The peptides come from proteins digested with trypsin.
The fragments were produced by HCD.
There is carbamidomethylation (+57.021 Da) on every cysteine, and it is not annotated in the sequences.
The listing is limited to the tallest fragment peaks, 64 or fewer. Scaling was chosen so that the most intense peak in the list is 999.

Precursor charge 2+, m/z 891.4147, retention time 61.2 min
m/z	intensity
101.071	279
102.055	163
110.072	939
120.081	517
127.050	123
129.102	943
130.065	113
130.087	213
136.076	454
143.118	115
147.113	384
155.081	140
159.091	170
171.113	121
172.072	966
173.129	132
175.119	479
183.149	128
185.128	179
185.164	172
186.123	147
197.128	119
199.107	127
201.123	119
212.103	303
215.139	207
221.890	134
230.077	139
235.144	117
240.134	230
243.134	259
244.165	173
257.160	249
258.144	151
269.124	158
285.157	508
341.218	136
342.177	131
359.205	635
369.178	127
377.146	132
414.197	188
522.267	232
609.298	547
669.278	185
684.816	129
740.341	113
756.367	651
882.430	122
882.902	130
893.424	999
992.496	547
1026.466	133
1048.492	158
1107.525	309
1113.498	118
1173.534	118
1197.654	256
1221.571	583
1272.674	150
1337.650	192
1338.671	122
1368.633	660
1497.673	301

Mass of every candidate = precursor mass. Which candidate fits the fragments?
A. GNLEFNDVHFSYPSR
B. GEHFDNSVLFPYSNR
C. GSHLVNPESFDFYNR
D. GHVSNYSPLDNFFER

GNLEFNDVHFSYPSR (A).

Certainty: 0.99
Ions assigned:
175.119,y1
359.205,y3
522.267,y4
609.298,y5
756.367,y6
893.424,y7
992.496,y8
1107.525,y9
1221.571,y10
1368.633,y11
684.816,y11²⁺
1497.673,y12
172.072,b2
285.157,b3
414.197,b4
1026.466,b9
1173.534,b10
342.177,y3-NH3
740.341,y12-H2O²⁺
257.160,a3
882.902,parent-NH3²⁺
215.139,internal LE-CO
230.077,internal ND
243.134,internal LE
377.146,internal FND
102.055,imm. E
110.072,imm. H
120.081,imm. F
136.076,imm. Y